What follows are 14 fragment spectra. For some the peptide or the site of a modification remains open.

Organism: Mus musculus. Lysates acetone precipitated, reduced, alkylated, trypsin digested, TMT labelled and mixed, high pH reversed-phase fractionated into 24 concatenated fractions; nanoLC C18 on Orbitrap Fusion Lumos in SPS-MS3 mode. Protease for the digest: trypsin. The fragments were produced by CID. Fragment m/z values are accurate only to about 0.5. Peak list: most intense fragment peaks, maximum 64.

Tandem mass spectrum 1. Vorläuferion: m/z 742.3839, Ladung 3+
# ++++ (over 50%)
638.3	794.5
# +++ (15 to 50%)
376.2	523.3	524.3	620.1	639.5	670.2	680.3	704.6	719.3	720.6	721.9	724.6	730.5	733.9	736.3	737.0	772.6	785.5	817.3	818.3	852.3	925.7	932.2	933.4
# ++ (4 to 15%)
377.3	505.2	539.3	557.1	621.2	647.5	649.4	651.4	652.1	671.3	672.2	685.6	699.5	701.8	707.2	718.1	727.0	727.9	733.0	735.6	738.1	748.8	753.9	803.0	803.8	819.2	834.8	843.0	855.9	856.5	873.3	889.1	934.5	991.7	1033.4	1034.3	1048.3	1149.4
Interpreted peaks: y(1)+ (376.2); y(2)+ (523.3); y(3)+ (638.3); y(10)++ (647.5); y(11)++ (704.6); y(13)++ (834.8); b(3)+ (557.1); b(4)+ (670.2); b(5)+ (817.3); b(6)+ (932.2); b(7)+ (1033.4); b(11)++ (680.3); b(13)++ (794.5); b(14)++ (852.3); y(2)-H2O+ (505.2); y(3)-H2O+ (620.1); y(4)-H2O+ (719.3); y(8)++ or b(3)-H2O+ (539.3); y(1)+ isotope (377.3); y(3)+ isotope (639.5); b(4)+ isotope (671.3)
Suggested sequence: [+229.1629]-VIDIFDTDGN[-17.0265]GEVDFK[+229.1629] (70%)

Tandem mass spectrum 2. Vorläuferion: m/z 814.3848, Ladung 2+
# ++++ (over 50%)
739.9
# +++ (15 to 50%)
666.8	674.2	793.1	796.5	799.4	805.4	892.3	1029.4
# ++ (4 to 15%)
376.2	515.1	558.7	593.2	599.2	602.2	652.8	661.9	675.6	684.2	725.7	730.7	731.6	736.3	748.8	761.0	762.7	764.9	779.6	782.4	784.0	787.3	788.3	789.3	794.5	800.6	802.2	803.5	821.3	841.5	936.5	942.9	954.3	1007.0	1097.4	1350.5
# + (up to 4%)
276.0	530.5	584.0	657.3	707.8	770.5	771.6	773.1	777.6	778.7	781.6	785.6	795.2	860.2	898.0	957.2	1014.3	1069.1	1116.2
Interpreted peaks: y(5)+ (599.2); y(6)+ (736.3); y(8)+ (954.3); b(4)+ (674.2); b(5)+ (821.3); b(6)+ (892.3); b(7)+ (1029.4); b(8)++ (558.7); b(9)++ (602.2); b(10)+ (1350.5); b(10)++ (675.6); b(11)++ (739.9); b(9)-H2O++ (593.2); b(10)-H2O++ (666.8); parent-H2O++ (805.4)
Suggested sequence: [+229.1629]-SIEDFAHSSFQM (99%)
PTMs: a TMT 6/10/11-plex tag on the N-terminus; Peptide ends: one end was not made by the enzyme; Order taken from the database: S1-D4

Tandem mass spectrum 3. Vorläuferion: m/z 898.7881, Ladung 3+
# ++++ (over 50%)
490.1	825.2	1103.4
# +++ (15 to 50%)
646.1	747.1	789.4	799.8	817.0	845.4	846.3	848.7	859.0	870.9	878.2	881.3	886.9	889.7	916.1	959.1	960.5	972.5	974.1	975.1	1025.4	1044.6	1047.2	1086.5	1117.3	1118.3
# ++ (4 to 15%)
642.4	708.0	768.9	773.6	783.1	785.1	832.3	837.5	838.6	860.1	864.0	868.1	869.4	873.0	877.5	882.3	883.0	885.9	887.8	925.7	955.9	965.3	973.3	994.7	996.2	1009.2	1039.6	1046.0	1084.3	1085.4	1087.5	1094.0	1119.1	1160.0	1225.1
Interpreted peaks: y(4)+ (490.1); y(6)+ (646.1); y(7)+ (747.1); y(8)+ (846.3); y(9)+ (959.1); y(11)+ (1117.3); y(18)++ (975.1); b(7)+ (972.5); b(8)+ (1085.4); b(12)++ (789.4); b(13)++ (825.2); b(19)++ (1103.4); b(7)+ isotope (973.3)
Suggested sequence: [+229.1629]-QAADMILLDDN[+0.9840]FASIVTGVEEGR (55%); or [+229.1629]-Q[+0.9840]AADMILLDDNFASIVTGVEEGR (15%)
The site of the modification is ambiguous.

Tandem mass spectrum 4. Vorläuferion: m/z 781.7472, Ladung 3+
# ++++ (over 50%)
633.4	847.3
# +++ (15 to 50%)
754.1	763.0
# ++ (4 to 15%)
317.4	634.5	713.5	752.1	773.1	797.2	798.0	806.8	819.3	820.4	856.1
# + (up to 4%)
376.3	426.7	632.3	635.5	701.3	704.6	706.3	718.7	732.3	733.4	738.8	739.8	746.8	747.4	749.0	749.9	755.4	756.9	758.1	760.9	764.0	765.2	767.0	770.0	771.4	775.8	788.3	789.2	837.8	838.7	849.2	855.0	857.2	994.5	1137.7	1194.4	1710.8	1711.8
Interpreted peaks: y(1)+ (376.3); y(3)+ (633.4); y(5)+ (819.3); b(8)+ (994.5); b(12)++ (713.5); b(13)++ (763.0); b(14)++ (806.8); b(15)++ (856.1); b(13)-H2O++ (754.1); b(15)-H2O++ (847.3); y(3)+ isotope (634.5); y(5)+ isotope (820.4)
Suggested sequence: [+229.1629]-SGSLSGYLSQDTVSVPC[+57.0215]K[+229.1629] (90%)
PTMs: a TMT 6/10/11-plex tag on the N-terminus, carbamidomethylation on C17 and a TMT 6/10/11-plex tag on K18; Peptide ends: one end was not made by the enzyme; Order taken from the database: S1-L8, S9-T12, P16-C17

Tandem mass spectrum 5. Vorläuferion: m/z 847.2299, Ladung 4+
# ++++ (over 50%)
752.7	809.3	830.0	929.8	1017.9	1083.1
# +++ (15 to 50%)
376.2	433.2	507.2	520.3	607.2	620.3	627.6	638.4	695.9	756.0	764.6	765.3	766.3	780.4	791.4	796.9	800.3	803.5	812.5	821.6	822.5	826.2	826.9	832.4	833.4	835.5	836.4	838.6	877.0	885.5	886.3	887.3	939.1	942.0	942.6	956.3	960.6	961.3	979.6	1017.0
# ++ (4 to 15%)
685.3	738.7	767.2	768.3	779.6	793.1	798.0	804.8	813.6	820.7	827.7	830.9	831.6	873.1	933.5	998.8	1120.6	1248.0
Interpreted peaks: y(1)+ (376.2); y(2)+ (433.2); y(3)+ (520.3); y(4)+ (607.2); y(14)++ (821.6); y(15)++ (885.5); y(16)++ (942.0); y(17)++ (998.8); b(4)+ (685.3); b(5)+ (832.4); b(14)++ (873.1); b(15)++ (929.8)
Suggested sequence: [+229.1629]-LQDVFN[+0.9840]TVGADIIQLPQIVVVGTQSSGK[+229.1629] (70%)

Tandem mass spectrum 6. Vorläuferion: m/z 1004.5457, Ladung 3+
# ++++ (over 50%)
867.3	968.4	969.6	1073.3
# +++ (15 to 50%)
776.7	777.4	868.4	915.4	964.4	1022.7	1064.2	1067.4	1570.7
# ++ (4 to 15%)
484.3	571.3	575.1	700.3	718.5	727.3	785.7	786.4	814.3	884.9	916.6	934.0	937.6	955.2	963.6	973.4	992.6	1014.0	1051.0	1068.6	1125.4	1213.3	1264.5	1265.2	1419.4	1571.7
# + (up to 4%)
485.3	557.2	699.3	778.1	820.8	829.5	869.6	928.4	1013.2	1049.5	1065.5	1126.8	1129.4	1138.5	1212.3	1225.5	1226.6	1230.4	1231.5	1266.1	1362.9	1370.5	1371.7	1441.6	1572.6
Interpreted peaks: y(5)+ (571.3); y(6)+ (699.3); y(8)+ (867.3); y(9)+ (968.4); y(10)+ (1067.4); y(11)+ (1138.5); y(12)+ (1225.5); y(14)+ (1441.6); b(5)+ (700.3); b(6)+ (814.3); b(7)+ (915.4); b(9)+ (1125.4); b(12)+ (1370.5); b(14)+ (1570.7); b(14)++ (785.7); b(19)++ (1022.7); b(20)++ (1073.3); b(24)++ (1264.5); b(14)-H2O++ (776.7); b(16)-H2O++ (884.9); b(17)-H2O++ (928.4); b(20)-H2O++ (1064.2); b(18)-H2O++ or b(18)-NH3++ (964.4); b(19)-NH3++ or b(19)-H2O++ (1014.0); y(8)+ isotope (868.4); y(10)+ isotope (1068.6); b(12)+ isotope (1371.7); b(14)+ isotope (1571.7)
Suggested sequence: [+229.1629]-AVQTANTPLSGTTVSESAVTPAQSPVLR (99%)
PTMs: a TMT 6/10/11-plex tag on the N-terminus; Peptide ends: one end was not made by the enzyme; Order taken from the database: A1-A5, P8-L9, S10-T12, T13-V14, S15-E16, P21-A22, P25-R28

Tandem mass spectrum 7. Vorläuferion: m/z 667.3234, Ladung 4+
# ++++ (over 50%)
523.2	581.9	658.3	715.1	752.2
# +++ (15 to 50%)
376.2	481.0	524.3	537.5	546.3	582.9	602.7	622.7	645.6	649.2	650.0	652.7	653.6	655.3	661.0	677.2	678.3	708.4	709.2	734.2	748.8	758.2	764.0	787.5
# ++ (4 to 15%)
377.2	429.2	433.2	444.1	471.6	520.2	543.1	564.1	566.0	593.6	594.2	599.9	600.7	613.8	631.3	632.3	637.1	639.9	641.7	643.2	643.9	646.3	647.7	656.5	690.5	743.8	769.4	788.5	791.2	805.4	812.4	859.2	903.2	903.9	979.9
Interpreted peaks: y(1)+ (376.2); y(2)+ (523.2); y(3)+ (594.2); y(4)+ (708.4); y(11)++ (752.2); y(12)++ (787.5); b(9)++ (581.9); y(1)+ isotope (377.2); y(2)+ isotope (524.3)
Suggested sequence: [+229.1629]-GMSQLITMAC[+57.0215]GSC[+57.0215]SNENAFK[+229.1629] with an M+2 precursor (98%)
PTMs: a TMT 6/10/11-plex tag on the N-terminus, carbamidomethylation on C10, carbamidomethylation on C13 and a TMT 6/10/11-plex tag on K20; Order taken from the database: G1-M8, C10-E16

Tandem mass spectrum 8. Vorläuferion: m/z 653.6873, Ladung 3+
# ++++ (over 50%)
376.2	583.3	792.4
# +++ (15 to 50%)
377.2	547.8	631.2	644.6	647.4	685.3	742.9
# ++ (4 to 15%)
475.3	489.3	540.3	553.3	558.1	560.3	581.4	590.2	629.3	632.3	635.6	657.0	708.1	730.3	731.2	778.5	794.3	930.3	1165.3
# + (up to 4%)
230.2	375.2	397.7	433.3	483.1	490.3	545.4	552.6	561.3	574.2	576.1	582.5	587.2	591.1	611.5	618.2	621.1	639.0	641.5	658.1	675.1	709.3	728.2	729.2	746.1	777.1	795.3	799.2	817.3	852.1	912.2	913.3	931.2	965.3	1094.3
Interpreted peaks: y(1)+ (376.2); y(2)+ (475.3); y(3)+ (590.2); y(4)+ (647.4); y(5)+ (794.3); b(7)+ (965.3); b(8)++ (547.8); b(9)+ (1165.3); b(10)++ (657.0); b(11)++ (685.3); b(12)++ (742.9); b(13)++ (792.4); y(4)-H2O+ (629.3); b(9)++ or y(9)++ (583.3); y(1)+ isotope (377.2); y(3)+ isotope (591.1)
Suggested sequence: [+229.1629]-N[+0.9840]SIYSGLEAFGDVK[+229.1629] (95%)
PTMs: a TMT 6/10/11-plex tag on the N-terminus, deamidation on N1 and a TMT 6/10/11-plex tag on K14; Order taken from the database: N1-L7

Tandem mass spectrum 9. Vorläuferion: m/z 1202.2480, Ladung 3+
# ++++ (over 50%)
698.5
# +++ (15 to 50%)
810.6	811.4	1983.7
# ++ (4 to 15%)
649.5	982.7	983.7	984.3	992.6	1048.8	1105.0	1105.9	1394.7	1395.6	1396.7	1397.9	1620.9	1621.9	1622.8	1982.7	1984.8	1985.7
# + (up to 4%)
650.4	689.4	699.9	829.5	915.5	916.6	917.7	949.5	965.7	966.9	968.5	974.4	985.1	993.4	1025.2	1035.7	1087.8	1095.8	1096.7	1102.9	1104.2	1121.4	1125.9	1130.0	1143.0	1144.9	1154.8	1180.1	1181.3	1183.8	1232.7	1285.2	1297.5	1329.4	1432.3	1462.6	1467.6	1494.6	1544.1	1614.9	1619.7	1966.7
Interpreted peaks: y(6)+ (915.5); y(10)++ (649.5); y(11)+ (1394.7); y(13)+ (1619.7); y(13)++ (810.6); b(13)+ (1467.6); b(20)+ (1982.7); y(5)-NH3+ (811.4); y(11)+ isotope (1395.6)
Suggested sequence: [+229.1629]-QNSSSSSQGSSSNSGGGSGIPQPPPGMSFYAAK[+229.1629] with an M+3 precursor (55%)

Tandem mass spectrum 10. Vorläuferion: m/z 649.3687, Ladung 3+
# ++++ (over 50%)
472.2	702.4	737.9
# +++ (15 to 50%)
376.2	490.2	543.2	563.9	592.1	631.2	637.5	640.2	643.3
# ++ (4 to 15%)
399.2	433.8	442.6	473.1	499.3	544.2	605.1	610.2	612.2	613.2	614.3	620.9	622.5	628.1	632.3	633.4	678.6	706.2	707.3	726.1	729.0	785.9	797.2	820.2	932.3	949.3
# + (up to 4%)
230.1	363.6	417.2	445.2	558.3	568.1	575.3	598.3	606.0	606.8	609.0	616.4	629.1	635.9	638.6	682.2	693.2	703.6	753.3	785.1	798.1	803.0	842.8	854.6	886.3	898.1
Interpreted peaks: y(4)+ (472.2); y(5)+ (543.2); y(6)+ (706.2); y(7)+ (820.2); y(8)+ (949.3); y(10)++ (575.3); b(4)+ (613.2); b(9)++ (563.9); b(10)++ (620.9); b(11)++ (702.4); b(12)++ (737.9); b(14)++ (842.8); b(15)++ (886.3); y(8)-NH3+ (932.3); b(8)-H2O++ (490.2); b(12)-H2O++ (729.0); parent-H2O+++ (643.3); y(4)+ isotope (473.1); y(5)+ isotope (544.2)
Suggested sequence: [+229.1629]-NGLVIASLENYAPLSR (99%)
PTMs: a TMT 6/10/11-plex tag on the N-terminus; Peptide ends: one end was not made by the enzyme; Order taken from the database: N1-V4, I5-A6, S7-L8, P13-L14

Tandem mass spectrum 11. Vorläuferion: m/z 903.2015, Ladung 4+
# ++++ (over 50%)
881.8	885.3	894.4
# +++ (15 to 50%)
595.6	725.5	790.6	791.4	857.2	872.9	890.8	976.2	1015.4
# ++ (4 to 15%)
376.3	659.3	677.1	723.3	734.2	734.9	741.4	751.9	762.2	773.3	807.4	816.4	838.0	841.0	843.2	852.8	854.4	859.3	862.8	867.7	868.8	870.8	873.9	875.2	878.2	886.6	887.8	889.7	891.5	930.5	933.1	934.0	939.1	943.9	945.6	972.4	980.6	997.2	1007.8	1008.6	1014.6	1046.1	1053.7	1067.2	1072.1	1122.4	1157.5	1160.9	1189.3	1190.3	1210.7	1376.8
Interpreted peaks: y(11)+ (1189.3); y(12)++ (659.3); y(13)++ (723.3); y(14)++ (751.9); y(15)++ (816.4); y(16)++ (889.7); y(17)++ (933.1); y(18)++ (1015.4); y(21)++ (1157.5); y(25)++ (1376.8); b(6)+ (857.2); b(20)++ (1210.7); b(16)-H2O++ (980.6); y(7)+ or y(15)-H2O++ (807.4); y(11)+ isotope (1190.3)
Suggested sequence: [+229.1629]-TGNLNQPIEVTALYSFEGQQPGDLNFQAGDR with an M+1 precursor (90%)
PTMs: a TMT 6/10/11-plex tag on the N-terminus; Order taken from the database: T1-Q6, P7-V10, T11-L13, P21-R31

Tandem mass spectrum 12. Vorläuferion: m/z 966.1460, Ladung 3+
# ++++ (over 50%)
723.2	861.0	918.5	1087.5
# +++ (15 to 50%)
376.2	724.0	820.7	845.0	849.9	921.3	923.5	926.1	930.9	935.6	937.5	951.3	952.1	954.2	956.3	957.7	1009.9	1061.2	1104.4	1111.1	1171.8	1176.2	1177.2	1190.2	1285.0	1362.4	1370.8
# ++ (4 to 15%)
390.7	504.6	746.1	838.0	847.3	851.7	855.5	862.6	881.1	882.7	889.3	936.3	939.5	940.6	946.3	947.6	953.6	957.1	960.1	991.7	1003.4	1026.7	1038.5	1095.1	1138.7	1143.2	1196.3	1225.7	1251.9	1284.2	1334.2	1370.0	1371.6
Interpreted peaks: y(1)+ (376.2); y(4)+ (723.2); y(8)+ (1190.2); y(10)+ (1362.4); y(14)++ (861.0); y(15)++ (918.5); y(17)++ (1026.7); y(19)++ (1104.4); y(22)++ (1284.2); b(5)+ (746.1); b(7)+ (946.3); b(8)+ (1061.2); b(9)+ (1176.2); b(19)++ (1087.5); b(18)-H2O++ (1009.9); b(22)-H2O++ (1251.9); parent-H2O+++ (960.1); y(4)+ isotope (724.0); b(9)+ isotope (1177.2)
Suggested sequence: [+229.1629]-VSC[+57.0215]LGVTDDGMAVATGSWDSFLK[+229.1629] with a sodium ion in place of a proton (+21.982 Da) (unlocalised) (90%)

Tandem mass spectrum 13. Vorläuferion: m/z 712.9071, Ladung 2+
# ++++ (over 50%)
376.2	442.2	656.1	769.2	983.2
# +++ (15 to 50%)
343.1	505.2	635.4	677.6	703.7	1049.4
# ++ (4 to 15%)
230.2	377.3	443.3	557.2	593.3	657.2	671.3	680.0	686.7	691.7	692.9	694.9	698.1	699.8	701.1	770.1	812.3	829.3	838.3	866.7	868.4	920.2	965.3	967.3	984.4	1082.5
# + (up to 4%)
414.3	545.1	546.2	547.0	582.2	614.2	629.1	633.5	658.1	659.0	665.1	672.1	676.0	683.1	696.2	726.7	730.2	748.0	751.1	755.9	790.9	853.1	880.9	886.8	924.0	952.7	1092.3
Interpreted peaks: y(1)+ (376.2); y(2)+ (505.2); y(3)+ (656.1); y(4)+ (769.2); y(5)+ (868.4); y(6)+ (983.2); y(7)+ (1082.5); b(1)+ (343.1); b(2)+ (442.2); b(3)+ (557.2); b(6)+ (920.2); b(7)+ (1049.4); a(2)+ (414.3); parent-H2O++ (703.7); y(1)+ isotope (377.3); b(2)+ isotope (443.3); y(3)+ isotope (657.2); y(4)+ isotope (770.1); y(6)+ isotope (984.4)
Suggested sequence: [+229.1629]-LVDVIC[+47.9847]EK[+229.1629] (85%)
PTMs: a TMT 6/10/11-plex tag on the N-terminus, trioxidation on C6 and a TMT 6/10/11-plex tag on K8; Order taken from the database: none

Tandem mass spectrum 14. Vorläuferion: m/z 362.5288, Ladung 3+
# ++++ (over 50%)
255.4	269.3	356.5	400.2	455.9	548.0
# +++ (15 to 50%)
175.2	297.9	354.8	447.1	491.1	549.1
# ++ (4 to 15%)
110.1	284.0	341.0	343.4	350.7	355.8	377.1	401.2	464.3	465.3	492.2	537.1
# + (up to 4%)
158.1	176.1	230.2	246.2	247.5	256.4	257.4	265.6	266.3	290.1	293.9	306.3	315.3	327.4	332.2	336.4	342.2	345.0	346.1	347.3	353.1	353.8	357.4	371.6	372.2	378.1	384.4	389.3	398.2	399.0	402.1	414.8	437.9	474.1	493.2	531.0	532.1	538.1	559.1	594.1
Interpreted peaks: y(1)+ (175.2); y(2)+ (290.1); y(3)+ (377.1); y(4)+ (491.1); y(5)+ (548.0); b(2)+ (400.2); b(3)+ (537.1); b(3)++ (269.3); b(4)++ (297.9); b(5)++ (354.8); b(6)++ (398.2); b(7)++ (455.9); y(6)++ or b(1)+ (343.4); b(7)-H2O++ or b(7)-NH3++ (447.1); parent-H2O+++ (356.5); immonium H (110.1); y(3)+ isotope (378.1); b(2)+ isotope (401.2); y(4)+ isotope (492.2); b(3)+ isotope (538.1); y(5)+ isotope (549.1)
Suggested sequence: [+229.1629]-LGHGNSDR with an M+1 precursor (99%)
PTMs: a TMT 6/10/11-plex tag on the N-terminus; Order taken from the database: L1-G2